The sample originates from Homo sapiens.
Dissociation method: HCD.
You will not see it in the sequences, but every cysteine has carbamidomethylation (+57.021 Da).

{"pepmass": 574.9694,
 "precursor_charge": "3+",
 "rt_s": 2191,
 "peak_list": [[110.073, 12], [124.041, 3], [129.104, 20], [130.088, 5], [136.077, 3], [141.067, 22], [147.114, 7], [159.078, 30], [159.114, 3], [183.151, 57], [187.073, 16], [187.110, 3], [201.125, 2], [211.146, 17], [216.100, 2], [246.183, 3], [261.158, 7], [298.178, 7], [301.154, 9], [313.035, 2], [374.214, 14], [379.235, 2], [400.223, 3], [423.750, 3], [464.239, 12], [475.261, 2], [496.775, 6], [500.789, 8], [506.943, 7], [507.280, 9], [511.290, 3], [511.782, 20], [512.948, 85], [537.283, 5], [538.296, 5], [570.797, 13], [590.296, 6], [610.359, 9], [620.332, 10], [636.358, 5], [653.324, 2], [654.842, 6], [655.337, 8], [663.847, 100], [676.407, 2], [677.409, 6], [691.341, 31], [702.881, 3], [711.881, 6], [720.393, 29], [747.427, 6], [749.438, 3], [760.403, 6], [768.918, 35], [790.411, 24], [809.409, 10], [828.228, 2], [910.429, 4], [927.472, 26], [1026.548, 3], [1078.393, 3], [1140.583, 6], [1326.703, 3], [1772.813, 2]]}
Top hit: GEPISVNVHVTNNTNK
Estimated confidence: very high, 99%
Modified residues: none | Elemental formula: C72H119N23O26 | Calculated mass: 1721.8697 Da | Backbone bonds with an ion: 12 of 15 | Source protein: Beta-arrestin-1 (ARRB1, P49407) | Location: 211-226 | Residues whose order the peaks leave open: G1-E2, N12-T14
Ion assignments:
mz,ion
663.847,y12++
512.948,y14+++
183.151,int PI-CO
768.918,y14++
691.341,y6+
159.078,a2+
720.393,y13++
927.472,y8+
790.411,y7+
129.104,y1-H2O+
211.146,int PI
187.073,b2+
570.797,y10++
110.073,H immonium
464.239,y8++
620.332,y11++
301.154,int SVN
610.359,int PISVNV
655.337,y12-NH3++
147.114,y1+
298.178,int PIS
261.158,y2+
1140.583,y10+
711.881,y13-NH3++
760.403,y14-NH3++
654.842,y12-H2O++
590.296,y5+
130.088,y1-NH3+
511.290,int PISVN
187.110,int SV
1026.548,y9+
159.114,int SV-CO
400.223,int SVNV
216.100,int TN
201.125,int IS